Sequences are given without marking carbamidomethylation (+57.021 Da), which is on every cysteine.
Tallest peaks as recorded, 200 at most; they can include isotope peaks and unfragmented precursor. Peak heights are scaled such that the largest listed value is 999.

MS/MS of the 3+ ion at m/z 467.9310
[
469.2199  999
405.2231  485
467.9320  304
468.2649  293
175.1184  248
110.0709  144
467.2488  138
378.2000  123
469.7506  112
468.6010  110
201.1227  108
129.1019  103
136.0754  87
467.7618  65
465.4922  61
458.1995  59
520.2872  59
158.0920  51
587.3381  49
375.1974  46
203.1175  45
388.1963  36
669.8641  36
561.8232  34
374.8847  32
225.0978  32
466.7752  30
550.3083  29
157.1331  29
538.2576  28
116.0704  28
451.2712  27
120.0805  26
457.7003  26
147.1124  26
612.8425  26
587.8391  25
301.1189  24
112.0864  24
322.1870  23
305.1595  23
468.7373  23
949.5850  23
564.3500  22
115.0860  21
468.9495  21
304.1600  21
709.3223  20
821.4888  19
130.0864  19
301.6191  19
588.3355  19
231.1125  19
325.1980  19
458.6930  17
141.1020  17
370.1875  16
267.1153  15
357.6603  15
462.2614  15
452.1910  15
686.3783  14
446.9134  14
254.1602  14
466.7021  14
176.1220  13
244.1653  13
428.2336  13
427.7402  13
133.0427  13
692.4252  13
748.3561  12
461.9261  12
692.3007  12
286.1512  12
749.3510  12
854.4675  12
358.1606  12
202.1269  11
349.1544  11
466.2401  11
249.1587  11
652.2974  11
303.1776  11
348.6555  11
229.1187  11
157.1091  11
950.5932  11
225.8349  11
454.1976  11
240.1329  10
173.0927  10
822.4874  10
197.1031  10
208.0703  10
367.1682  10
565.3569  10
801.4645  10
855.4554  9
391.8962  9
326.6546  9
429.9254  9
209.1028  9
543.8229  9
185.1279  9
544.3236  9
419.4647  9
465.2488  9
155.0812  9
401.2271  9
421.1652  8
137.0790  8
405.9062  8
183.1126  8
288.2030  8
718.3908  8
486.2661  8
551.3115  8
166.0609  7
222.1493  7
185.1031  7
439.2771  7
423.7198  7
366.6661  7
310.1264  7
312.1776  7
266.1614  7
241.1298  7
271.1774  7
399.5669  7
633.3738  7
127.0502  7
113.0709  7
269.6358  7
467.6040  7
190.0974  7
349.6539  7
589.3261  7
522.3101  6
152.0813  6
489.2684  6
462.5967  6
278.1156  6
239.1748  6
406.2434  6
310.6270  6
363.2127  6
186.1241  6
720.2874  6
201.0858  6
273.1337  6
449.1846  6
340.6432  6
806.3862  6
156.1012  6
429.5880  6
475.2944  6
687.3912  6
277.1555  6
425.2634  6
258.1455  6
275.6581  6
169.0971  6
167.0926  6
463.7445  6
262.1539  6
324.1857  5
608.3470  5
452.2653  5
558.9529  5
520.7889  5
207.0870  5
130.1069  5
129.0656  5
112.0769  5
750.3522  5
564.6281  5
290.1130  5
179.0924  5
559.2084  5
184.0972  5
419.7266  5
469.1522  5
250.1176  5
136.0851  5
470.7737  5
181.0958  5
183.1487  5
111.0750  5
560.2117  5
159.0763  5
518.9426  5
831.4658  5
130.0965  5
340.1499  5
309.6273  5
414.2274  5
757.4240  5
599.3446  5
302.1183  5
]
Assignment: DLSHKEKLYLR (0.99)
Formula: C63H104N18O18
Calculated mass: 1400.7776 Da
Backbone bonds with an ion: 9 of 10
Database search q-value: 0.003
Taxon: Homo sapiens
Observed mass: 1400.771 Da
Matched peaks: 110.0709 (immonium H); 111.0750 (immonium H isotope); 112.0864 (immonium R-NH3); 136.0754 (immonium Y); 137.0790 (immonium Y isotope); 157.1091 (y1-H2O); 158.0920 (y1-NH3); 175.1184 (y1); 176.1220 (y1 isotope); 201.1227 (a2); 202.1269 (a2 isotope); 229.1187 (b2); 271.1774 (y2-NH3); 288.2030 (y2); 391.8962 (y9+++); 419.7266 (b7++); 429.5880 (y10+++); 451.2712 (y3); 461.9261 (precursor-H2O+++); 462.2614 (precursor-NH3+++); 462.5967 (precursor-NH3+++ isotope); 467.9320 (precursor+++); 468.2649 (precursor+++ isotope); 468.6010 (precursor+++ 2nd isotope); 475.2944 (y7++); 543.8229 (y8++); 544.3236 (y8++ isotope); 564.3500 (y4); 565.3569 (y4 isotope); 587.3381 (y9++); 587.8391 (y9++ isotope); 588.3355 (y9++ 2nd isotope); 821.4888 (y6); 822.4874 (y6 isotope); 949.5850 (y7); 950.5932 (y7 isotope)

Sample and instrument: Sample organism: Homo sapiens. Sample details: strain: Expi293F; material: purified recombinant PBAF complex bound to acetylated nucleosome; treatment: DSS cross-linking with ADP-BeF3. Proteolysis: trypsin. The instrument was Q Exactive, and the fragmentation method was HCD.